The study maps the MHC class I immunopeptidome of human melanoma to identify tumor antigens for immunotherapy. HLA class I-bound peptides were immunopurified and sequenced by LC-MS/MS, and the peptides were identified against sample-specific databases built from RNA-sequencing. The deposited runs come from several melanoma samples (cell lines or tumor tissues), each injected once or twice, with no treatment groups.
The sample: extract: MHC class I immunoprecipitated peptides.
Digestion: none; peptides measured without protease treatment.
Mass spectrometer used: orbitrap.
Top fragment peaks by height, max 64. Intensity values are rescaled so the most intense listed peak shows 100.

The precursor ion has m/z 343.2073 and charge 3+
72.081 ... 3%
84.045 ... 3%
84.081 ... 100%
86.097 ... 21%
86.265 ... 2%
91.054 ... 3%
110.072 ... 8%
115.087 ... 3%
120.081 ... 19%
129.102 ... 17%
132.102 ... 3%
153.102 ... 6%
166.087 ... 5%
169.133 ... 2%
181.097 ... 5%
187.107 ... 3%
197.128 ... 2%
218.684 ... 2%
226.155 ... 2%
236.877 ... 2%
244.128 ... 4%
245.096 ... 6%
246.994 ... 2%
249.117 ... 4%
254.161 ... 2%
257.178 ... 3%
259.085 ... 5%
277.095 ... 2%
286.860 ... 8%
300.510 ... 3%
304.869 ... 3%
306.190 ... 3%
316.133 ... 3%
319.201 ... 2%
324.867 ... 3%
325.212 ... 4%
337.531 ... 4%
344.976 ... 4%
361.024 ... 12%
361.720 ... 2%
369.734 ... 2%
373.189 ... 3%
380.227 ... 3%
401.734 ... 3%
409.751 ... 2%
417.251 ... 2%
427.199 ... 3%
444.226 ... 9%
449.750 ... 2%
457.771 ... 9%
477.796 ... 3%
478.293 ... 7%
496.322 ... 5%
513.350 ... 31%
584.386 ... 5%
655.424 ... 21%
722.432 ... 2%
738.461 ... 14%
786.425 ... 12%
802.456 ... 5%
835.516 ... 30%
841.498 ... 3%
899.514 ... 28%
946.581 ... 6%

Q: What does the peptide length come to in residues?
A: Length: 9 residues.

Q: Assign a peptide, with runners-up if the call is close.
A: KPM(ox)AAPRKL
Certainty: 99%

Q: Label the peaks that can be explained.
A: 132.102 is y1, 513.350 is y4, 257.178 is y4^2+, 584.386 is y5, 655.424 is y6, 802.456 is y7, 401.734 is y7^2+, 899.514 is y8, 300.510 is y8^3+, 226.155 is b2, 373.189 is b3, 444.226 is b4, 496.322 is y4-17, 738.461 is y7-64, 369.734 is y7-64^2+, 835.516 is y8-64, 380.227 is b4-64, 427.199 is b4-17, 337.531 is precursor-17^3+, 316.133 is internal PM(ox)A, 84.081 is imm(K-17), 86.097 is imm(L/I)